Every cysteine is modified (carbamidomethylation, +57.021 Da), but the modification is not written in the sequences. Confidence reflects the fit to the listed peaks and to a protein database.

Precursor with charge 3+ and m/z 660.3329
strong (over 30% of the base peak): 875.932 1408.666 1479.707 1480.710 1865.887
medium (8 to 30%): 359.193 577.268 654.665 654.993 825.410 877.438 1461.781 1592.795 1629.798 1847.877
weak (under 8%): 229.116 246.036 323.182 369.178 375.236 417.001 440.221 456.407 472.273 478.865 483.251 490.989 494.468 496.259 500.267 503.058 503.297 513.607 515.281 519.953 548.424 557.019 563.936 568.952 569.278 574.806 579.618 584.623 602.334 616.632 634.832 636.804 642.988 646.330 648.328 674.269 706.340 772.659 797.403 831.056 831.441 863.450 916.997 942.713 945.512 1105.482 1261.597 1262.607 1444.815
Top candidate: IDTGIAFFDHMLDQISR
Est. probability: 99%
Modifications: none; Calculated monoisotopic mass: 1977.9618 Da; Mass error: +7.6 ppm; Matched intensity: 57%; Bond coverage: 9 of 16; Residues the ladder does not order: F8-D13, I15-R17
Assignments: 375.236 is y3, 503.297 is y4, 1261.597 is y10, 1408.666 is y11, 1479.707 is y12, 1592.795 is y13, 825.410 is y14^2+, 875.932 is y15^2+, 1865.887 is y16, 229.116 is b2, 500.267 is b5, 1847.877 is y16-18, 369.178 is b4-18, 1262.607 is y10 iso1, 1480.710 is y12 iso1

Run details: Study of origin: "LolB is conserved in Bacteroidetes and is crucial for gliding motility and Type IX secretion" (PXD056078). In terms of species, the sample is from Flavobacterium johnsoniae. Proteins were cut into peptides with trypsin. Instrument | timsTOF Pro.